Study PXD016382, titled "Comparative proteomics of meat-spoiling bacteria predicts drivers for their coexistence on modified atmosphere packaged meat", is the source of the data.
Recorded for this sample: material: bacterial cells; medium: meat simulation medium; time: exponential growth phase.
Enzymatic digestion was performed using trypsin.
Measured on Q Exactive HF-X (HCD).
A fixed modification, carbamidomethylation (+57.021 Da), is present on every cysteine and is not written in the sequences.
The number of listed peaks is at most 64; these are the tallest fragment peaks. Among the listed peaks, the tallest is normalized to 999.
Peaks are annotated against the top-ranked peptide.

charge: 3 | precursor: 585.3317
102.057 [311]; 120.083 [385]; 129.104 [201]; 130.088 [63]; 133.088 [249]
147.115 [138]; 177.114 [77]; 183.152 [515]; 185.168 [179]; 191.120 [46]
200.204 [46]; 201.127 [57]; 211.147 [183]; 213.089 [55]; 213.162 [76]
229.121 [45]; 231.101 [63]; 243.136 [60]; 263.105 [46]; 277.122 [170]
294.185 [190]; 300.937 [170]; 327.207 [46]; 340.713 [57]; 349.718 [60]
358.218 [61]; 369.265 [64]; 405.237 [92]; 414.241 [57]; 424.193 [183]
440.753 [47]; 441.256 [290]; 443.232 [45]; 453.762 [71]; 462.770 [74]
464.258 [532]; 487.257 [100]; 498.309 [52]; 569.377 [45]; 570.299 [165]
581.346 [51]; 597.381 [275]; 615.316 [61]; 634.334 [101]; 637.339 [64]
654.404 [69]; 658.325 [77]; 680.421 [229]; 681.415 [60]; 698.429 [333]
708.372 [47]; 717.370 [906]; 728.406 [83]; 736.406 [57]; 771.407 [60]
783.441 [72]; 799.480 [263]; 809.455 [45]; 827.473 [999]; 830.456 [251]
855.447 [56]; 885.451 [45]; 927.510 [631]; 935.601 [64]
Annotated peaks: 147.115 y1; 294.185 y2; 441.256 y3; 570.299 y4; 717.370 y5; 830.456 y6; 927.510 y7; 464.258 y7++; 771.407 y12++; 213.162 b2; 369.265 b3; 597.381 b5; 698.429 b6; 349.718 b6++; 827.473 b7; 414.241 b7++; 462.770 b8++; 129.104 y1-H2O; 130.088 y1-NH3; 680.421 b6-H2O; 340.713 b6-H2O++; 809.455 b7-H2O; 405.237 b7-H2O++; 453.762 b8-H2O++; 185.168 a2; 799.480 a7; 183.152 internal PI-CO; 201.127 internal VE-CO; 211.147 internal PI; 213.089 internal ET-H2O; 229.121 internal VE; 231.101 internal ET; 277.122 internal FE; 358.218 internal PIF; 424.193 internal FEF; 498.309 internal LRVE; 634.334 internal PIFEF; 102.057 E immonium; 120.083 F immonium
Match: VLRVETEPIFEFFK 99%
Mods: none
Calculated mass: 1752.9451 Da
Share of listed intensity explained: 83%
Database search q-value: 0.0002
Measured neutral mass: 1752.973 Da
Residues whose order the peaks leave open: V1-L2, V4-E5